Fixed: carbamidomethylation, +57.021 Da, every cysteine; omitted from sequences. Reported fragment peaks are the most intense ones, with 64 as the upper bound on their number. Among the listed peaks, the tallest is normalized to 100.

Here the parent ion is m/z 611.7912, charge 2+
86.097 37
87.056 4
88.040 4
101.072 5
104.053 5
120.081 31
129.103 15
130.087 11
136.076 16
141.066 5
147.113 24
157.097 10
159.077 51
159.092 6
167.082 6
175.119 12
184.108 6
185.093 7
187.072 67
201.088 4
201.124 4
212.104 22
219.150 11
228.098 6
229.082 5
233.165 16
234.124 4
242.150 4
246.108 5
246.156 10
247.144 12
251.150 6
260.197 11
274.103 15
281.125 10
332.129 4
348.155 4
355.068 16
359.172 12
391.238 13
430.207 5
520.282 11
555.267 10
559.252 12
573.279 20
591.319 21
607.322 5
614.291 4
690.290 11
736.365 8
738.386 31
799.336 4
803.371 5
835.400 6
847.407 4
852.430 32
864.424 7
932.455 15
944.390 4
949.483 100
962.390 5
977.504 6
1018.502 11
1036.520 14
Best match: DASPNFAEMLK
Posterior probability: 0.99
PTMs: none
Formula: C53H83N13O18S
Calculated mass: 1221.5700 Da
Precursor error: -1.7 ppm
Species: Sordaria macrospora
Observed mass: 1221.568 Da
Assigned peaks: 86.097 -> imm(L/I) | 87.056 -> imm(N) | 88.040 -> a1 | 104.053 -> imm(M) | 120.081 -> imm(F) | 129.103 -> y1-18 | 130.087 -> y1-17 | 147.113 -> y1 | 157.097 -> internal SP-28 | 159.077 -> a2 | 167.082 -> internal SP-18 | 184.108 -> internal PN-28 | 185.093 -> internal SP | 187.072 -> b2 | 201.088 -> internal AE | 212.104 -> internal PN | 246.108 -> a3 | 260.197 -> y2 | 274.103 -> b3 | 332.129 -> internal AEM | 348.155 -> internal FAE | 359.172 -> internal PNF | 391.238 -> y3 | 430.207 -> internal PNFA | 520.282 -> y4 | 559.252 -> internal PNFAE | 591.319 -> y5 | 690.290 -> internal PNFAEM | 738.386 -> y6 | 835.400 -> y7-17 | 852.430 -> y7 | 932.455 -> y8-17 | 949.483 -> y8 | 1018.502 -> y9-18 | 1036.520 -> y9

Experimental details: organism=Sordaria macrospora. Recorded for this sample: material: mycelium; medium: Sordaria Westergaard's medium with 50 nM biotin and 40 mg/L arginine; time: 4 days growth; treatment: biotin boost 10 µM, 30 min; extract: biotin affinity purification (Strep-Tactin). Proteolysis was carried out with trypsin. The mass spectrometer used for acquisition was Q Exactive HF. Fragment peaks have been charge-reduced to 1+ wherever their charge could be determined.